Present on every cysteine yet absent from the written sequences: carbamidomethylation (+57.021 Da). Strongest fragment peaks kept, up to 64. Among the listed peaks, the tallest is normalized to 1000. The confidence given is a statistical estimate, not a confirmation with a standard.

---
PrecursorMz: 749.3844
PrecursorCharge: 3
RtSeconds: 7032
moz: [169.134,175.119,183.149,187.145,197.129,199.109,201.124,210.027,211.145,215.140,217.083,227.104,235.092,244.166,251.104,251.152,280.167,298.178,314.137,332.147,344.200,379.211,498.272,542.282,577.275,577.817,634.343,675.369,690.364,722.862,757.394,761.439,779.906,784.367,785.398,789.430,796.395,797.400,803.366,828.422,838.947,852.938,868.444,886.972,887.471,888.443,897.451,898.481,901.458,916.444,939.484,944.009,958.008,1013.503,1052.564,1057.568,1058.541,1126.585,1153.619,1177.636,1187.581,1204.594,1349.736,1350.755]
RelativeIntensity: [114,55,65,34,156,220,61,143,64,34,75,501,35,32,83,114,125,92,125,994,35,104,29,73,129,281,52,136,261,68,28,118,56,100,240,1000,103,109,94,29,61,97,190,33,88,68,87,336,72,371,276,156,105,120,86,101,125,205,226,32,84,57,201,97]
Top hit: TGRFDIVPGDEKEFIPLPES - firm, 99%
Theoretical neutral mass: 2245.1267 Da; Error: +2.1 ppm; Share of listed intensity explained: 37%; Bond coverage: 11 of 19
Labelled peaks:
  789.430 b7
  332.147 y3
  690.364 b6
  577.275 b5
  314.137 y3-H2O
  1058.541 b10
  761.439 a7
  958.008 b17++
  796.395 b14++
  852.938 b15++
  1187.581 b11
  217.083 y2-H2O
  542.282 y5
  901.458 b16++
  722.862 b13++
  235.092 y2

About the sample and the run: Digestion enzyme: trypsin. Instrument for these spectra: Q Exactive.